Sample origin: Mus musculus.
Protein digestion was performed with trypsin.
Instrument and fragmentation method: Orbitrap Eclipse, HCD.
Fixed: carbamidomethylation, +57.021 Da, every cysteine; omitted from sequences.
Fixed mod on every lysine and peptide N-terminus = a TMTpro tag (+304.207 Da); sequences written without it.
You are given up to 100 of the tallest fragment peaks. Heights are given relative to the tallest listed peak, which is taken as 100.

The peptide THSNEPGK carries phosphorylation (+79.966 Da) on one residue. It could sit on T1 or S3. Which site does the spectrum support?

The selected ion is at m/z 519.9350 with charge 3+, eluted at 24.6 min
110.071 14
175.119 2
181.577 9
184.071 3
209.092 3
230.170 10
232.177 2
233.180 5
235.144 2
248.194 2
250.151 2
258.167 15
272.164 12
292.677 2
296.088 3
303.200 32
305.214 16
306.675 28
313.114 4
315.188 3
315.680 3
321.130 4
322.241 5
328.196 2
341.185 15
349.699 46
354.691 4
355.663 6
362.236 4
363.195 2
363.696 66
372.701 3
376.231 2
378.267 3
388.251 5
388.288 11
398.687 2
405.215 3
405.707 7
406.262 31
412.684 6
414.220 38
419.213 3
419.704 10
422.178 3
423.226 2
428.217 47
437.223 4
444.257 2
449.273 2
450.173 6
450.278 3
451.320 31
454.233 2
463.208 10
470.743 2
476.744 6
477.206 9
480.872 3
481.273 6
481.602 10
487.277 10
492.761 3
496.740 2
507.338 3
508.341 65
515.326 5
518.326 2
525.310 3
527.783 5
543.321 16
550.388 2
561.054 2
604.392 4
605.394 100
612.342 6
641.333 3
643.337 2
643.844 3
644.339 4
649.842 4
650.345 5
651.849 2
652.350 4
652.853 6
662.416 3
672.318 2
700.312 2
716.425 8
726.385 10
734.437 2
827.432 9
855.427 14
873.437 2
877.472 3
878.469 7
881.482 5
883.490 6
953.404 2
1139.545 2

The answer is S3, corresponding to THS[Phospho]NEPGK. Placement on S3 fits b2^2 at 272.164, b1 at 406.262 and b2 at 543.321; placement on T1 does not.

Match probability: 0.99
Assigned peaks: 110.071 is imm(H), 272.164 is b2^2, 303.200 is y3^2, 305.214 is cleaved tag, 306.675 is b3-H3PO4^2, 355.663 is b3^2, 363.696 is b4-H3PO4^2, 378.267 is a1, 406.262 is b1, 412.684 is b4^2, 428.217 is b5-H3PO4^2, 451.320 is y1, 476.744 is b6-H3PO4^2, 477.206 is b5^2, 487.277 is prec-H3PO4^3, 508.341 is y2, 515.326 is a2, 525.310 is b2-H2O, 527.783 is y7-H3PO4^2, 543.321 is b2, 605.394 is y3, 612.342 is b3-H3PO4, 716.425 is y4-H2O, 726.385 is b4-H3PO4, 734.437 is y4, 855.427 is b5-H3PO4, 953.404 is b5